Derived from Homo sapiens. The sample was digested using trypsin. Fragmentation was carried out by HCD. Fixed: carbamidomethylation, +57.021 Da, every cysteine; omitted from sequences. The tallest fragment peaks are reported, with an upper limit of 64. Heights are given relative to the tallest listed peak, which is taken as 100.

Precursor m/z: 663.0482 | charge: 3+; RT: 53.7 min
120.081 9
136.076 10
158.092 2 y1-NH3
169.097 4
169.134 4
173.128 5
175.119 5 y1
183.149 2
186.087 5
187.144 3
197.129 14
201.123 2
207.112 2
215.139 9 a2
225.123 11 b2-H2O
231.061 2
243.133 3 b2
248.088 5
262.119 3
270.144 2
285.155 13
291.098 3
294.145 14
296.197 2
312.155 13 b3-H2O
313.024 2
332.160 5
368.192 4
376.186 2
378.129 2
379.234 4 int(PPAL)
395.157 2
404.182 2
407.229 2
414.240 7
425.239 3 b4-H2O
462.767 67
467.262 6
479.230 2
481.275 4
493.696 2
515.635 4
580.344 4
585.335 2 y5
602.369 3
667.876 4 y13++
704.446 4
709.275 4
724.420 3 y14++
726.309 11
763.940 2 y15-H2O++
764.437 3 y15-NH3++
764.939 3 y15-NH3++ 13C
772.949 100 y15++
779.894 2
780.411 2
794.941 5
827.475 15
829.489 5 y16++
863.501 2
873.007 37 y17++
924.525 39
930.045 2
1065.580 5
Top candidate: [+42.0106]-SLSLPILRPAGTGPPALER
How sure: 90%
Lower-ranked matches: none found
Mods: acetylation on the N-terminus; Precursor error: -1.7 ppm; Intensity explained: 40%; Species: Homo sapiens